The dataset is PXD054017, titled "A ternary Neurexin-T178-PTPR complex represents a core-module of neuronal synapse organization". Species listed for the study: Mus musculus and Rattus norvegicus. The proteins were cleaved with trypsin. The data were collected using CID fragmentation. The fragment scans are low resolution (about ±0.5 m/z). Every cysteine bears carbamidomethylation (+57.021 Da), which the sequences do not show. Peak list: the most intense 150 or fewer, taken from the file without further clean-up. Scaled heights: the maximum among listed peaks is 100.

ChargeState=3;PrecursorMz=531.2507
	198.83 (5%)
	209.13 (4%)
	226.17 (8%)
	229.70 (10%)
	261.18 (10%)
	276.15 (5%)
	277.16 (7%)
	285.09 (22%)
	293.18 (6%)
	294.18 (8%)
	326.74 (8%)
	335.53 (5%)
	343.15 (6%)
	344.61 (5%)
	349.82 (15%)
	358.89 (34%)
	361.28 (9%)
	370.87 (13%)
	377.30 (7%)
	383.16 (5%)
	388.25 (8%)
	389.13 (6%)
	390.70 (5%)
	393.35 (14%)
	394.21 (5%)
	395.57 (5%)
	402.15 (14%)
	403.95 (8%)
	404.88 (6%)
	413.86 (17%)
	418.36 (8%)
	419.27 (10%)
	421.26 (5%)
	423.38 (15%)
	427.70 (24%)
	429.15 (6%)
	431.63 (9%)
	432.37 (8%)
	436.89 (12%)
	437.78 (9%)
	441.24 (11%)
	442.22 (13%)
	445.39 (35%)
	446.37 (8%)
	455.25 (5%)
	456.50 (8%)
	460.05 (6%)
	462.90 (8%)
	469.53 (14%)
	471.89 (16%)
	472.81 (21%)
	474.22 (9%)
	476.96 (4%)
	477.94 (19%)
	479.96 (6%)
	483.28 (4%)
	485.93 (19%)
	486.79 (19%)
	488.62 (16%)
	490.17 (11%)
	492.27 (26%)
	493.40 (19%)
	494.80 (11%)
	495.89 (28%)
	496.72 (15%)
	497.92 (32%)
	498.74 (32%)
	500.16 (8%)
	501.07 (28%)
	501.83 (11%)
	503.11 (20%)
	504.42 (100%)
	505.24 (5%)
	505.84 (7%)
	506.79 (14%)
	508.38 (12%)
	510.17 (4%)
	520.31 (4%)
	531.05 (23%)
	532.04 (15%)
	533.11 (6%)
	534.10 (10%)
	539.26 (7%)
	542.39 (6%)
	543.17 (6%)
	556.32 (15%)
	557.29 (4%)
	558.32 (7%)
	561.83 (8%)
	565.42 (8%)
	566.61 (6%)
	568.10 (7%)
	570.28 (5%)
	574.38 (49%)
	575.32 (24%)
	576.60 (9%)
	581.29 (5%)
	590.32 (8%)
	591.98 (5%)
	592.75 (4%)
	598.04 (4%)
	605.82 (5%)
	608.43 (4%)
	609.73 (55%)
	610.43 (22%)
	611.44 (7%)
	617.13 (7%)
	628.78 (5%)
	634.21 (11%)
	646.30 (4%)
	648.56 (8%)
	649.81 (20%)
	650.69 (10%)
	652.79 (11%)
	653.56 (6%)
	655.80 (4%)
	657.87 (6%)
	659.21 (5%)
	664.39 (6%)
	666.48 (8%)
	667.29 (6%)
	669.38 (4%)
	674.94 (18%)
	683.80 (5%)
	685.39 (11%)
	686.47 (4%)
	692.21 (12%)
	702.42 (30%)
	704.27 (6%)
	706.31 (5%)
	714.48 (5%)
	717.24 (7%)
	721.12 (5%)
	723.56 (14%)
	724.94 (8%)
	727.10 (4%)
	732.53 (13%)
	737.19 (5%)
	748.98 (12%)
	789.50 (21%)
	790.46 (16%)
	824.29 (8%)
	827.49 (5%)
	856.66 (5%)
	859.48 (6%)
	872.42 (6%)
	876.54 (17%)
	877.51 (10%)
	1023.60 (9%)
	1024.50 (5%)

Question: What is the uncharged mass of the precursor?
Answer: 1590.730 Da = 3 × (m/z − 1.00728).

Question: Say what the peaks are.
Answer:
- y2+, 261.18
- y4+, 445.39
- y5+, 574.38
- y6+, 702.42
- y7+, 789.50
- y8+, 876.54
- y9+, 1023.60
- y10++, 576.60
- y11++, 649.81
- b2+, 294.18
- b3+, 441.24
- b5++, 358.89
- b6++, 402.15
- b10++, 609.73
- b12++, 723.56
- y5-H2O+, 556.32
- y4+ 13C, 446.37
- y5-H2O+ 13C, 557.29
- y5+ 13C, 575.32
- y8+ 13C, 877.51
- y9+ 13C, 1024.50

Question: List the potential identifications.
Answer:
#1 RHM(+15.99)QM(+15.99)SSQEALNK [99%]